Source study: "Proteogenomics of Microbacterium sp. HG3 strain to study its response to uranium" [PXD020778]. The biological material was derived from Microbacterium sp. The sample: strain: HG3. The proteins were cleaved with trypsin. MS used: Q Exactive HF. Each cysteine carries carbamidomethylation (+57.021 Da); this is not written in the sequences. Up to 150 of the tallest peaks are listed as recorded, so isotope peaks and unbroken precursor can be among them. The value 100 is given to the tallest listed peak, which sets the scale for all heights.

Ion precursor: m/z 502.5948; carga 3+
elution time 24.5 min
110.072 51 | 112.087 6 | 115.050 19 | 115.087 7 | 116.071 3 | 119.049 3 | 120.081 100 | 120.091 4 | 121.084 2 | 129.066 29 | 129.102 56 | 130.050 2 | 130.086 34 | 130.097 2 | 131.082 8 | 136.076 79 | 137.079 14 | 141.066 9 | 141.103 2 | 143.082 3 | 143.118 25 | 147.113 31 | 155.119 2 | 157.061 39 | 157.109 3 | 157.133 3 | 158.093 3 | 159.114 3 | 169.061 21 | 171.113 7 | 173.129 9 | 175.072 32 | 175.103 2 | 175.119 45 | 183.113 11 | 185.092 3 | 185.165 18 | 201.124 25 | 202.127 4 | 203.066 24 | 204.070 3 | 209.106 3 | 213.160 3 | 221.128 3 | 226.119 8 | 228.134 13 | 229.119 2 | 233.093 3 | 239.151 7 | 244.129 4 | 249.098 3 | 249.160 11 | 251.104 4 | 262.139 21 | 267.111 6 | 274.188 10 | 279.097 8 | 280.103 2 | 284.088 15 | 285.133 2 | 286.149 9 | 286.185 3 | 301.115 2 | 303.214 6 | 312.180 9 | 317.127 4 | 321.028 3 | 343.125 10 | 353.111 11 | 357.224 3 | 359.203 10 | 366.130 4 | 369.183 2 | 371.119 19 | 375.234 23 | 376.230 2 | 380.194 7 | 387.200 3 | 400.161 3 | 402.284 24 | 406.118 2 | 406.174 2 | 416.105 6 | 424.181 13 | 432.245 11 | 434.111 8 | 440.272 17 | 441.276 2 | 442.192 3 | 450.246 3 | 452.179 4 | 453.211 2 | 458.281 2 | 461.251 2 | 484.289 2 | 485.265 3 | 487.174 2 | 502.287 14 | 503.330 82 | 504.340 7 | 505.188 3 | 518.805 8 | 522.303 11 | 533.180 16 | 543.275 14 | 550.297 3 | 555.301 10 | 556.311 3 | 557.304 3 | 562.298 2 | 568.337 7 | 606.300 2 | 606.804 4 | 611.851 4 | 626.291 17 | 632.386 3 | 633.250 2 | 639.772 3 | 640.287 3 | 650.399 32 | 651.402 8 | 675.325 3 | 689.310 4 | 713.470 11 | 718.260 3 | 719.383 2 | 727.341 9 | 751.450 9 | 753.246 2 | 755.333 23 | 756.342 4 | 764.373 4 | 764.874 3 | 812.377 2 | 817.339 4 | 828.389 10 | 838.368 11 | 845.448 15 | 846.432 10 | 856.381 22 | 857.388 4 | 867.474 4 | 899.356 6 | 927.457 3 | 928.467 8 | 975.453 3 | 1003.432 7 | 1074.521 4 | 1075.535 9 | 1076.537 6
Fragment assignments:
immonium R-NH3 112.087
immonium F 120.081
immonium F isotope 121.084
y(1)-H2O+ 129.102
y(1)-NH3+ 130.086
a(2)+ 141.066
y(1)+ 147.113
b(2)+ 169.061
b(3)+ 284.088
y(2)-NH3+ 286.185
y(2)+ 303.214
a(4)+ 343.125
b(4)-H2O+ 353.111
int(TVR) 357.224
b(4)+ 371.119
y(6)++ 376.230
int(RET) 387.200
y(3)+ 402.284
b(5)-H2O+ 452.179
y(8)++ 518.805
y(9)++ 568.337
y(10)++ 611.851
b(6)+ 626.291
y(5)-H2O+ 632.386
y(5)+ 650.399
y(5)+ isotope 651.402
a(7)+ 727.341
y(6)+ 751.450
b(7)+ 755.333
b(7)+ isotope 756.342
a(8)+ 828.389
b(8)-H2O+ 838.368
b(8)+ 856.381
b(8)+ isotope 857.388
Proposed sequence: (-17.03)-QGDSVRETFTVRK, 99%
PTMs: cyclisation to pyroglutamate on the N-terminus | Elemental formula: C64H104N20O22 | Monoisotopic mass: 1504.7634 Da | Error: -0.6 ppm | Share of listed intensity explained: 33%